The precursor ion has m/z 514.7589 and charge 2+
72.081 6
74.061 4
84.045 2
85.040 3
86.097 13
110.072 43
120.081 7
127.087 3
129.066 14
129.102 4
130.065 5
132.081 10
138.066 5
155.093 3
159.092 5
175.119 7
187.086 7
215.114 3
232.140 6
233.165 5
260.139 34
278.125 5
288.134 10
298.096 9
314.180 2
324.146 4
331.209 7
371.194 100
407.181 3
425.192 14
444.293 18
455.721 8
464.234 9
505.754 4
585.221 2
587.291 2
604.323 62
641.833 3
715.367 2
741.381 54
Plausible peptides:
1) TWHC(+57.02)IVGR - high, 99%
Calculated mass: 1027.5022 Da; Precursor neutral mass: 1027.503 Da
Peak labels:
175.119 y1
232.140 y2
331.209 y3
444.293 y4
604.323 y5
741.381 y6
371.194 y6²⁺
464.234 y7²⁺
288.134 b2
425.192 b3
585.221 b4
215.114 y2-NH3
314.180 y3-NH3
587.291 y5-NH3
455.721 y7-NH3²⁺
407.181 b3-H2O
74.061 a1
260.139 a2
505.754 precursor-H2O²⁺
298.096 internal HC(+57.02)
324.146 internal WH
72.081 imm(V)
86.097 imm(L/I)
110.072 imm(H)
159.092 imm(W)

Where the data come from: The sample was prepared from Homo sapiens. The sample: run type: fraction series; strain: Hep3B; material: cells; health: hepatocellular carcinoma; method: Q Exactive, data-dependent LC-MS/MS; fraction: fraction 11. Ions fragmented via HCD.